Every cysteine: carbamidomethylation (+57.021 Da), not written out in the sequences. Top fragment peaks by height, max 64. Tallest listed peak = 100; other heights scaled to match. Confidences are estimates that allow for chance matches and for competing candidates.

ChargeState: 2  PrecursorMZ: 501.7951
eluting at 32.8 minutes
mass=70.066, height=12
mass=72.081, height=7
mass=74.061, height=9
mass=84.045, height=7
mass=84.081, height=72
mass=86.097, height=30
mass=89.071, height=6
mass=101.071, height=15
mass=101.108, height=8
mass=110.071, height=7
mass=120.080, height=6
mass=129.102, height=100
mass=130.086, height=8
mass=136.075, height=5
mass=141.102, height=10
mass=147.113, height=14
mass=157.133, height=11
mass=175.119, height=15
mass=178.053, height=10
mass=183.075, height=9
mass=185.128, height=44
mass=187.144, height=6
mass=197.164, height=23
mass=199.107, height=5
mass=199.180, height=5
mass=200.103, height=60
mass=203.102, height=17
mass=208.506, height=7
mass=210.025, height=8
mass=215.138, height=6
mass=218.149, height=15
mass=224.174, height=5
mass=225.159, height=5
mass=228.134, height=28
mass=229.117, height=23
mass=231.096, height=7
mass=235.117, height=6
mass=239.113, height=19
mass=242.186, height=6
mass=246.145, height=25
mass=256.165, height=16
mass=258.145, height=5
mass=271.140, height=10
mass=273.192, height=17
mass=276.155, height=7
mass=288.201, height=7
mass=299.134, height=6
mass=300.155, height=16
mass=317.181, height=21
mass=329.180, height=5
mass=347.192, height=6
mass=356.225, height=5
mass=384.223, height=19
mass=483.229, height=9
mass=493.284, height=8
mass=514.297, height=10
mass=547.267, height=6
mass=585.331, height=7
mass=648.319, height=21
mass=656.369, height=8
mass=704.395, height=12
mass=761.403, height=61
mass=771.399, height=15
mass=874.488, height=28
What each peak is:
74.061 Imm-T
84.045 Imm-E-H2O
84.081 Imm-K-NH3
86.097 Imm-L/I
101.108 a1
129.102 y1-H2O
130.086 y1-NH3
147.113 y1
218.149 y2
224.174 b2-H2O
225.159 b2-NH3
242.186 b2
329.180 y3-H2O
347.192 y3
493.284 prec-NH3^2+
547.267 y5
648.319 y6
761.403 y7
874.488 y8
Proposed peptides: {"KILTAEEAK": "almost certain, 99%"}
Modified residues: none
Monoisotopic mass: 1001.5757 Da
Error: -0.1 ppm
Intensity explained: 41%
Bonds covered: 7 of 8
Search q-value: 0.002
Organism: Amycolatopsis mediterranei
Neutral mass: 1001.576 Da
Cleavage: one end was not made by the enzyme

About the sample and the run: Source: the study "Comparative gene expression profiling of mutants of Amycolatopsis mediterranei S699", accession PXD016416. Taxon: Amycolatopsis mediterranei S699. Proteome profiling compares wild type Amycolatopsis mediterranei S699 with the mutant DCO#34, which produces 24-desmethylrifamycin B, at 42 h and 96 h of growth to study how rifamycin and its analog are made. A strain that does not produce the analog serves as negative control. Recorded for this sample: material: cells. The protease here was trypsin. The data come from Q Exactive.